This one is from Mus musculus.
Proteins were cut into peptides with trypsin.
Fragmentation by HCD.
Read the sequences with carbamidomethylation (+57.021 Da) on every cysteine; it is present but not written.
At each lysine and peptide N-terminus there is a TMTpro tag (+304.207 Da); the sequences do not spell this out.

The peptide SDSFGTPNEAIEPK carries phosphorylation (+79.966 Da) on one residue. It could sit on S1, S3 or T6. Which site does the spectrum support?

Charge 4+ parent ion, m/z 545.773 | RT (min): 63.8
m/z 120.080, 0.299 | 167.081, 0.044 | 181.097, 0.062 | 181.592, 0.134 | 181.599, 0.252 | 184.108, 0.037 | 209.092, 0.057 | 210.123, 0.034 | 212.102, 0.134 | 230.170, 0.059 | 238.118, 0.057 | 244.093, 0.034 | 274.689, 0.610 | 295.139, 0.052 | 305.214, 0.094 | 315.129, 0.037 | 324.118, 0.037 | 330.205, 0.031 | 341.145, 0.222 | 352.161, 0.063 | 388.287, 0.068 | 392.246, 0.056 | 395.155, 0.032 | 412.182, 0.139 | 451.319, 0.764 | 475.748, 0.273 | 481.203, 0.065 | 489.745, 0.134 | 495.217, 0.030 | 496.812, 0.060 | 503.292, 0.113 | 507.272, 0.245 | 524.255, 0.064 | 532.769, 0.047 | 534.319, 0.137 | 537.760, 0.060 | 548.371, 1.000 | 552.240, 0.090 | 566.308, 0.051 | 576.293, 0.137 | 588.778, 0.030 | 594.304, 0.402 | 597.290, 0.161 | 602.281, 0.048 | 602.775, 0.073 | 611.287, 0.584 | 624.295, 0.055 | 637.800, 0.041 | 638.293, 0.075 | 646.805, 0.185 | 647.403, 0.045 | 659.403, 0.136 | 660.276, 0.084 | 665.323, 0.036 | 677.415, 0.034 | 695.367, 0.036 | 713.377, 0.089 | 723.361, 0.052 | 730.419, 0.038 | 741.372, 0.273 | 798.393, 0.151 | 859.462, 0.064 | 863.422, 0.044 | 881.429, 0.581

Localization to T6 is in line with b3 at 594.304, b4 at 741.372 and b5 at 798.393; localization to S3 is not. Judged by b2 at 507.272, b3 at 594.304 and b4 at 741.372, the fit is to T6 and not to S1. The modification sits at T6, so the peptide is SDSFGT(ph)PNEAIEPK.

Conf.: confident
Assigned peaks:
* 120.080 = imm. F
* 184.108 = internal-PN-CO
* 212.102 = internal-PN
* 244.093 = internal-NE
* 274.689 = y2²⁺
* 305.214 = intact tag
* 315.129 = internal-NEA
* 330.205 = y3-H2O²⁺
* 341.145 = internal-PNE
* 392.246 = b1
* 412.182 = internal-PNEA
* 451.319 = y1
* 507.272 = b2
* 548.371 = y2
* 566.308 = a3
* 576.293 = b3-H2O
* 594.304 = b3
* 659.403 = y3-H2O
* 677.415 = y3
* 713.377 = a4
* 723.361 = b4-H2O
* 741.372 = b4
* 798.393 = b5
* 881.429 = b6-H3PO4